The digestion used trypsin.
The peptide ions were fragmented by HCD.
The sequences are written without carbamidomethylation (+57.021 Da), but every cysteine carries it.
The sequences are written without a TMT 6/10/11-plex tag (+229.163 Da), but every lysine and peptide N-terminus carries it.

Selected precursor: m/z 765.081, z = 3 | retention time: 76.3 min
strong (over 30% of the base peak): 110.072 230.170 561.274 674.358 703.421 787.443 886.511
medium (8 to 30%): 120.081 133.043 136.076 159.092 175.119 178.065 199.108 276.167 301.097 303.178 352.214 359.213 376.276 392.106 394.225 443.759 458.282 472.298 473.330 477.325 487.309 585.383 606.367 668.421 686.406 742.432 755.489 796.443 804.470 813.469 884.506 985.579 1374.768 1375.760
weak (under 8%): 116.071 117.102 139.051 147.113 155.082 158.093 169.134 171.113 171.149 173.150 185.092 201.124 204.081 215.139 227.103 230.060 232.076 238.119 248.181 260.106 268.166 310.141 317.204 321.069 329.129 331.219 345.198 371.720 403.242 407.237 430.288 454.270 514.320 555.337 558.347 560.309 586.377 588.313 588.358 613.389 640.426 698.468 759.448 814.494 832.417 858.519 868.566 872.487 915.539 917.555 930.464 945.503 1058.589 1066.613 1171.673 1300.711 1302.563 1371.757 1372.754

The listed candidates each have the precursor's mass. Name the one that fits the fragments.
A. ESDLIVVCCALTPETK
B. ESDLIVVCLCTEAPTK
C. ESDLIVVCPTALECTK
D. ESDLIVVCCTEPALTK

Candidate A, ESDLIVVCCALTPETK.

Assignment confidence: high, 99%
Identified fragments:
133.043: C(cam) immonium
171.113: int(TP-CO)
199.108: int(TP)
204.081: int(CA-CO)
215.139: int(LT)
227.103: int(PE)
230.170: tag ion
232.076: int(CA)
260.106: int(VC)
321.069: int(CC)
331.219: a1
352.214: y4²⁺
359.213: b1
376.276: y1
392.106: int(CCA)
394.225: y5-NH3²⁺
477.325: y2
561.274: b3
588.358: y3-H2O
606.367: y3
674.358: b4
703.421: y4
759.448: a5
787.443: b5
804.470: y5
858.519: a6
886.511: b6
917.555: y6
985.579: b7